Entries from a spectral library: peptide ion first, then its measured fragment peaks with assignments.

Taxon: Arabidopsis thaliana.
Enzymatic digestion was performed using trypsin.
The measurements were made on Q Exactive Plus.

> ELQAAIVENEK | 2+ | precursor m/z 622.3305
86.097;100 = L/I immonium
101.071;79 = Q immonium
102.055;11 = a1
110.071;14
120.081;8
129.066;8
129.102;46 = y1-H2O
130.065;6
130.086;12 = y1-NH3
136.076;15
143.118;7
147.113;17 = y1
157.097;7
157.134;6 = int. AI-CO
169.133;12
171.114;7
173.128;8
175.119;23
185.129;6 = int. AI
185.165;6 = int. IV-CO
197.128;33
199.180;33
200.103;13 = int. QA
213.159;6 = int. IV
215.139;74 = a2
225.123;29 = b2-H2O
227.175;9
242.150;16 = int. LQ
243.132;20 = b2
256.164;7 = int. AAI
276.155;7 = y2
339.201;7
342.176;7
353.182;74 = b3-H2O
367.196;6
371.191;19 = b3
373.172;9 = y3-NH3
390.198;21 = y3
407.191;6
424.219;30 = b4-H2O
492.261;20 = y9-H2O^2
495.255;12 = b5-H2O
500.247;15
501.233;14 = y4-H2O
513.269;6 = b5
519.241;30 = y4
560.278;9
605.306;6
618.310;70 = y5
644.382;7
731.394;58 = y6
759.398;6
802.432;59 = y7
813.437;14
831.388;10
873.465;56 = y8
888.445;13
960.436;16
984.490;13 = y9-NH3
999.471;8
1001.529;17 = y9
1002.519;10
1016.523;20
1017.500;13
Reliability: 99%

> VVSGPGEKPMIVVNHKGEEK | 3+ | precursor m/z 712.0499
147.112;11 = y1
171.149;100 = a2
175.087;7
175.119;6
199.144;42 = b2
240.134;4
258.144;9 = y2-H2O
268.165;4 = b3-H2O
276.154;12 = y2
283.138;5
284.123;13 = int. PGE
286.175;6 = b3
301.130;12
314.445;4
410.169;6
411.988;4
412.218;16 = int. PGEK
428.179;12
432.327;4
458.852;4
462.220;17 = y4
501.784;5
541.248;5
556.274;7
574.288;7
590.315;7 = y5
612.293;7
647.299;5
648.306;11
654.785;5
671.798;23
683.336;14
684.330;5
690.867;9 = y12^2
694.329;7
703.328;30
703.610;5
727.372;7 = y6
754.912;7 = y13^2
755.410;7 = y13^2 13C
798.345;7
830.919;9
841.421;23 = y7
841.559;5
851.380;5
887.965;6 = y16-NH3^2
893.479;11
895.957;6
896.475;17 = y16^2
896.976;23 = y16^2 13C
897.456;15
899.397;11
924.981;9 = y17^2
925.486;17 = y17^2 13C
940.481;18 = y8
959.992;16 = y18-NH3^2
968.500;71 = y18^2
970.433;8
996.523;10
1039.543;10 = y9
1042.464;15
1095.585;11 = b11
1101.486;6
1380.726;39 = y12
Reliability: 99%

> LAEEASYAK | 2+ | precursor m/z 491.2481
70.066;7
72.081;5
72.406;2
84.045;3 = E-H2O immonium
84.081;11 = K-NH3 immonium
86.097;100 = L/I immonium
101.071;2
102.055;6 = E immonium
104.053;3
110.072;6
129.102;9 = y1-H2O
130.086;4 = y1-NH3
136.076;5 = Y immonium
143.082;23
147.076;2
147.113;8 = y1
157.098;2
157.134;41 = a2
171.076;2
173.092;2 = int. AE-CO
175.119;3
185.129;28 = b2
186.124;2
187.071;4
189.087;4
191.085;19
199.181;8
201.066;7
201.087;4 = int. AE
201.123;6 = y2-NH3
204.098;5
217.082;3
218.150;8 = y2
219.079;5
227.175;3
229.118;4
241.082;2
260.103;4
260.197;3
272.171;2
285.655;4
288.096;8
312.119;2 = int. AEE-H2O
330.129;3 = int. AEE
334.180;6
381.139;2
381.213;6 = y3
399.151;2
468.246;6 = y4
473.243;2
513.278;2
539.284;10 = y5
562.216;2
570.301;4
577.317;2
650.312;2 = y6-H2O
667.357;4
668.325;10 = y6
754.412;5
763.384;16
765.375;2
779.358;5 = y7-H2O
797.368;25 = y7
868.405;20 = y8
Reliability: 99%

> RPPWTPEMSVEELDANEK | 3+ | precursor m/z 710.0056
147.113;10 = y1
159.113;19 = int. SV-CO
175.118;7
187.107;10 = int. SV
199.107;13 = int. TP
201.123;13 = int. VE-CO
216.097;6
227.102;31 = int. PE
229.118;13 = int. VE
241.081;8 = int. EE-H2O
254.160;7 = b2
258.145;8 = y2-H2O
259.092;10 = int. EE
270.181;6
276.156;9 = y2
358.150;6
373.173;10 = y3-NH3
390.198;23 = y3
427.162;13
432.723;10 = b7^2
461.234;42 = y4
469.193;6
498.241;12 = b8^2
509.292;5
523.746;6
532.753;29 = b9-H2O^2
537.290;15 = b4
541.757;24 = b9^2
558.251;6 = y5-H2O
560.287;8
568.287;6
576.262;59 = y5
582.288;11 = b10-H2O^2
594.309;10
610.340;10
620.333;9 = b5-H2O
638.340;66 = b5
689.346;53 = y6
795.438;5
800.380;6 = y7-H2O
801.359;5 = y7-NH3
814.501;5
818.388;60 = y7
836.441;14 = a7
864.435;79 = b7
929.420;21 = y8-H2O
933.454;6
947.430;100 = y8
967.485;6 = a8
991.552;7
995.476;30 = b8
1018.497;11
1046.498;22 = y9
1054.506;10 = a9
1064.497;60 = b9-H2O
1082.508;52 = b9
1133.532;27 = y10
1135.577;6
1153.575;14 = a10
1181.570;21 = b10
1264.581;8 = y11
1310.631;7
1311.608;5
1439.663;6 = b12
Reliability: 99%